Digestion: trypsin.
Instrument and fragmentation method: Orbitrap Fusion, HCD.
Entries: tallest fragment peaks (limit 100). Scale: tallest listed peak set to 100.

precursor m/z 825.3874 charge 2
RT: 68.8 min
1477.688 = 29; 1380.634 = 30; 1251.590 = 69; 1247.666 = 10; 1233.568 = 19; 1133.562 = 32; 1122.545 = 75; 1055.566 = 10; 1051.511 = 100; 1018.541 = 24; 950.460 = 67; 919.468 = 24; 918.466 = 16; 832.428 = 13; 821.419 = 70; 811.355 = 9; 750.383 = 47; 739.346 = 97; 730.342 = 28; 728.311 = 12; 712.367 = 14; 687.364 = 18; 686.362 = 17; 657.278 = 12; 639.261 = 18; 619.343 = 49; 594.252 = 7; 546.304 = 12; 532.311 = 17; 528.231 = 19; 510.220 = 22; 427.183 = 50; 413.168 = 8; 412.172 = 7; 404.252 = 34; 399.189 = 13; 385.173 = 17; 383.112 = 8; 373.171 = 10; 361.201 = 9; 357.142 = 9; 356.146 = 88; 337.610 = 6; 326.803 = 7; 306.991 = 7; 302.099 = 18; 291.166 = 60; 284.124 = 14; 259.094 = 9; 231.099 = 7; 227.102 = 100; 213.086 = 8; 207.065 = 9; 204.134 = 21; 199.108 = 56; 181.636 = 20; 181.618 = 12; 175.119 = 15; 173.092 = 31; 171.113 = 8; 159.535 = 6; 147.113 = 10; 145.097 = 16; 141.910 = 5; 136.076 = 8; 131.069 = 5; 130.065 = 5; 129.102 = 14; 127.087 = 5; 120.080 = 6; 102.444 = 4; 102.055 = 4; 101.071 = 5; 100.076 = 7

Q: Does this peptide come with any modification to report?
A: None to report.

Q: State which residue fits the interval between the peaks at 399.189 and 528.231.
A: The observed gap, 129.042, agrees with the residue mass of glutamate (E), 129.043.

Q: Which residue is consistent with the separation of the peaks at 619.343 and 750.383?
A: They sit 131.040 apart, and that matches methionine (M) (residue mass 131.040).

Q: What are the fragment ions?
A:
147.11,y1
204.13,y2
291.17,y3
404.25,y4
532.31,y5
619.34,y6
750.38,y7
821.42,y8
950.46,y9
1051.51,y10
1122.55,y11
1251.59,y12
1380.63,y13
1477.69,y14
739.35,y14 2+
173.09,b2
399.19,b4
528.23,b5
129.10,y1-H2O
1233.57,y12-H2O
730.34,y14-H2O 2+
510.22,b5-H2O
811.36,b8-H2O
145.10,a2
171.11,int. TP-CO
199.11,int. TP
213.09,int. TE-H2O
227.10,int. PE
231.10,int. TE
259.09,int. EE
356.15,int. PEE
373.17,int. ATEA
427.18,int. PEEA
657.28,int. PEEATE
101.07,imm Q
102.06,imm E

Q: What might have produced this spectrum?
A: ATPEEATEAMSQLSGK
Confidence: very high
Alternatives: none in contention

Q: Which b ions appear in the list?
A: b2, b4 and b5.

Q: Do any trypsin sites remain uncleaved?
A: Zero missed sites.

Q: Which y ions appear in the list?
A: y1, y2, y3, y4, y5, y6, y7, y8, y9, y10, y11, y12, y13 and y14.

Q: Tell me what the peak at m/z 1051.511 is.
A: At m/z 1051.511 the ion is y10, which denotes the last 10 residues (TEAMSQLSGK), charge 1+.